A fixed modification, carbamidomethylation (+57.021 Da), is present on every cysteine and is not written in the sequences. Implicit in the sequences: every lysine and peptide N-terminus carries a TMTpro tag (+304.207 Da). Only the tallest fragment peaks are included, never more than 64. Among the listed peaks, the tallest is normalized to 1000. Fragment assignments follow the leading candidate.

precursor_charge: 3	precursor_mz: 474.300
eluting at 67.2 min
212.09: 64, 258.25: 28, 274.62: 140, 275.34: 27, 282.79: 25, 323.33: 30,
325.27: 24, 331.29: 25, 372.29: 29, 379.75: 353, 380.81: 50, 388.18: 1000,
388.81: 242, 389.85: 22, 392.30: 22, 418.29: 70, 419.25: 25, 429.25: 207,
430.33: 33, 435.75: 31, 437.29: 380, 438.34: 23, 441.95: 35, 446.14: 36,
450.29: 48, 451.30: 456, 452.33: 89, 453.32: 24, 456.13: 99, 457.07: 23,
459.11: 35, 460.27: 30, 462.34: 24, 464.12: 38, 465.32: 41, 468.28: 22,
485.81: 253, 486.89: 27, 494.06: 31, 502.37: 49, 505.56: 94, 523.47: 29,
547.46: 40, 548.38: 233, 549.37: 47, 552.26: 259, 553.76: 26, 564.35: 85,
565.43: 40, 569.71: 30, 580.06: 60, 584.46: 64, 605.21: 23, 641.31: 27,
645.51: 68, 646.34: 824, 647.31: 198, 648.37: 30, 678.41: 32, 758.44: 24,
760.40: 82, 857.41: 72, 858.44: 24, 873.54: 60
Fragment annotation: {"451.30": "y1", "564.35": "y2", "678.41": "y3", "388.18": "y4 2+", "502.37": "y6 2+", "418.29": "b1", "646.34": "b3", "857.41": "b5", "429.25": "b5 2+", "485.81": "b6 2+", "419.25": "b1 isotope", "452.33": "y1 isotope", "565.43": "y2 isotope", "647.31": "b3 isotope", "858.44": "b5 isotope"}
Peptide matches: {"LPMPNLK": "very strong, 99%"}
PTMs: only the fixed ones; Elemental formula: C53[13C]14H115N11[15N]4O15S; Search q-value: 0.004; Protein's organism: Homo sapiens; Order not fixed by the main ion series: P2-M3

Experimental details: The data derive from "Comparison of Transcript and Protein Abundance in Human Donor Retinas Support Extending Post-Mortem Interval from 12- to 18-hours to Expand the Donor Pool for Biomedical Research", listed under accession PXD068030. Source organism: Homo sapiens. Sample conditions: material: retina (macular punch inferior to fovea); mixed in multiplex: post-mortem interval 12 h and 18 h, 7 donors; fraction: high pH fraction 35% acetonitrile. Protein digestion was performed with trypsin. Acquisition: CID on Orbitrap Eclipse. The fragment scans are low resolution (about ±0.5 m/z).